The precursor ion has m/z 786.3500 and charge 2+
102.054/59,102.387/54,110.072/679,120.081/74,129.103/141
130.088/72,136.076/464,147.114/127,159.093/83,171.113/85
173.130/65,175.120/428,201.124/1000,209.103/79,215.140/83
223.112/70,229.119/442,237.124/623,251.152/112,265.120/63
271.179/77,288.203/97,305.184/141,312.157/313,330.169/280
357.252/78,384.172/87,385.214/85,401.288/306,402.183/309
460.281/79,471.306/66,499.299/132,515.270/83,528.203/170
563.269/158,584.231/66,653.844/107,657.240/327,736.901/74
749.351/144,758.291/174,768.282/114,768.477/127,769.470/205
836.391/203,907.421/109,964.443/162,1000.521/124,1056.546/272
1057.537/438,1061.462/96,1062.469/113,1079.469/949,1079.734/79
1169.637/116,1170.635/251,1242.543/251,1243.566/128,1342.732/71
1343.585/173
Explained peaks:
  147.114 y1+
  305.184 y3+
  563.269 y5+
  749.351 y6+
  836.391 y7+
  907.421 y8+
  964.443 y9+
  1079.469 y10+
  1242.543 y11+
  1343.585 y12+
  229.119 b2+
  330.169 b3+
  129.103 y1-H2O+
  130.088 y1-NH3+
  1061.462 y10-H2O+
  312.157 b3-H2O+
  201.124 a2+
  215.140 int. IT
  237.124 int. TY-CO
  265.120 int. TY
  402.183 int. GASW
  102.054 imm. E
  136.076 imm. Y
  159.093 imm. W
  1062.469 y10-H2O+ isotope
Peptide: DITYN(deam)GASWEEGTK
ID confidence: confident
Formula: C68H98N16O27
Calculated mass: 1570.6787 Da
Matched intensity: 54%
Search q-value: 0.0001
From protein: Glycine--tRNA ligase 1, mitochondrial (GRS1, P38088)
Position in protein: 661-674
Taxon: Saccharomyces cerevisiae

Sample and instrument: Sample: Saccharomyces cerevisiae. Conditions of this sample: material: mitochondria; genotype: wild type; method: Orbitrap Exploris 480, DDA positive mode. The peptides result from digestion with trypsin. MS2 fragmentation method: HCD.